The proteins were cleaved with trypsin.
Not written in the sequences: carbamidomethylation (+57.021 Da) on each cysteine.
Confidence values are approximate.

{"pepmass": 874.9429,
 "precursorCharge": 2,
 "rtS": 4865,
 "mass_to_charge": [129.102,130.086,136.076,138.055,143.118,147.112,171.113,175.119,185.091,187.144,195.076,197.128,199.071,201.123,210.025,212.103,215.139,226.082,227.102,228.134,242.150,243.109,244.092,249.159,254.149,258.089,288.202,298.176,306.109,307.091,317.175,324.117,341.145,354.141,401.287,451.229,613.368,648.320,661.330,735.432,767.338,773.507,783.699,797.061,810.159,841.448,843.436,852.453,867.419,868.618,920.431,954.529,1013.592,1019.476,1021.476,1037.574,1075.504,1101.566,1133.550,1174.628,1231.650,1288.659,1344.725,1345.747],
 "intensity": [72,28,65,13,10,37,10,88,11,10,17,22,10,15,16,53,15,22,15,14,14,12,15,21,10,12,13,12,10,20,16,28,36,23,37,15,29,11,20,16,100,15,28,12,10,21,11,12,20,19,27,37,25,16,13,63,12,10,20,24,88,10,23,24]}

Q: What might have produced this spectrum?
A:
1. NPELGHM[+15.9949]LNNPDLLR (confident, 99%)

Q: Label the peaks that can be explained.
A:
175.119	y1
195.076	b2-17
212.103	b2
288.202	y2
324.117	b3-17
341.145	b3
401.287	y3
613.368	y5
841.448	y7
954.529	y8
1037.574	y9-64
1101.566	y9
1174.628	y10-64
1231.650	y11-64

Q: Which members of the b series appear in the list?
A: b2 and b3.

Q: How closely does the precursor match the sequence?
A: Computed m/z 874.9411, giving +2.1 ppm error.

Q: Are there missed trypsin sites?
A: Zero missed sites.

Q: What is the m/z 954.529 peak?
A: m/z 954.529: y8, the last 8 residues (LNNPDLLR), charge 1+.